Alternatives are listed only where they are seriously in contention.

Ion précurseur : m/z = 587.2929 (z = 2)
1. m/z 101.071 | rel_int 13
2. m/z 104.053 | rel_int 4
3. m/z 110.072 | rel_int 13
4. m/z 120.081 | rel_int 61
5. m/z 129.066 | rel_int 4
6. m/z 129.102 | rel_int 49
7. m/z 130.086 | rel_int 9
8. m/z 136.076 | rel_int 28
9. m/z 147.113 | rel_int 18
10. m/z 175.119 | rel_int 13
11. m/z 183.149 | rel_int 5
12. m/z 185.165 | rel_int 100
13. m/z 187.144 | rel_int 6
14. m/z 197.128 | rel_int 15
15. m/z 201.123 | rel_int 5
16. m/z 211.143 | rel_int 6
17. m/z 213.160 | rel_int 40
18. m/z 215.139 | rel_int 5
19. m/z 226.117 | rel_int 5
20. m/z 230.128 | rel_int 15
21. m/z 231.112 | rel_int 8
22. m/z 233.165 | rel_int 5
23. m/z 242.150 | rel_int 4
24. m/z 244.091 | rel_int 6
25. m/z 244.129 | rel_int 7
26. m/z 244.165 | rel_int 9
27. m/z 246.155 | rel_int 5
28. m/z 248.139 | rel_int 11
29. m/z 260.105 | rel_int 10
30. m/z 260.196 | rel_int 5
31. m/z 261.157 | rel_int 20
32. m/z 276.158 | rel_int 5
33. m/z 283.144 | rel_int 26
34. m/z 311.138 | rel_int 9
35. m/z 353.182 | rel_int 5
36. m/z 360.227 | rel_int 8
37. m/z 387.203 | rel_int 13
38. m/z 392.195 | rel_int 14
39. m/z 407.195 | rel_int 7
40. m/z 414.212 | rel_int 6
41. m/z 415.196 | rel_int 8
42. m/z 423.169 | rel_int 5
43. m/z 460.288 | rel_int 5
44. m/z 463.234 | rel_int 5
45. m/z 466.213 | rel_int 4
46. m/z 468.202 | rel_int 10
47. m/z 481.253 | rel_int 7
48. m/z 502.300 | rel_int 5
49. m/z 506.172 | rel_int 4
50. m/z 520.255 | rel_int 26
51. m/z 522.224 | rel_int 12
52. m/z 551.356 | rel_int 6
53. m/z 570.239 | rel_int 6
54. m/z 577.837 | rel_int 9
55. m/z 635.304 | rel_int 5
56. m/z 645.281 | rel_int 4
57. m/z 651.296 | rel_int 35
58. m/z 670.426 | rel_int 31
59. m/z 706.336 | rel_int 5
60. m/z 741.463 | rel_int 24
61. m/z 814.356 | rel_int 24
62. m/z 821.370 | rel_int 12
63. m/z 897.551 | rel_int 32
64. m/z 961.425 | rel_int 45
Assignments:
147.113  y_1 +K
261.157  y_2 +N
392.195  y_3 +M
463.234  y_4 +A
520.255  y_5 +G
651.296  y_6 +M
814.356  y_7 +Y
961.425  y_8 +F
213.160  b_2 +VI
360.227  b_3 +F
129.102  y_1-H2O
130.086  y_1-NH3
244.129  y_2-NH3
185.165  a_2
101.071  int(GA-CO)
129.066  int(GA)
260.105  int(MGA)
283.144  int(FY-CO)
311.138  int(FY)
423.169  int(YMGA)
104.053  imm. M
120.081  imm. F
136.076  imm. Y
Likeliest peptide: VIFYMGAMNK
How sure: 99%
Molecular formula: C54H84N12O13S2 | Calculated mass: 1172.5722 Da | From protein: Large neutral amino acids transporter small subunit 3 (Slc43a1, Q8BSM7) | Location: 318-327 | Organism: Mus musculus | Order not shown by the fragments: V1-I2
Probable second peptide in the scan: QFGVAPLTIAR [z=2] - y_1 175.119, y_2 246.155, y_4 460.288, y_6 670.426, y_7 741.463, y_9 897.551

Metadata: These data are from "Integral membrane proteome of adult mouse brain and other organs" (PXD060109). The sample was obtained from Mus musculus. The sample: genotype: wild type; material: heart; extract: integral membrane fraction (carbonate-extracted); time: adult. Digestion was done with trypsin.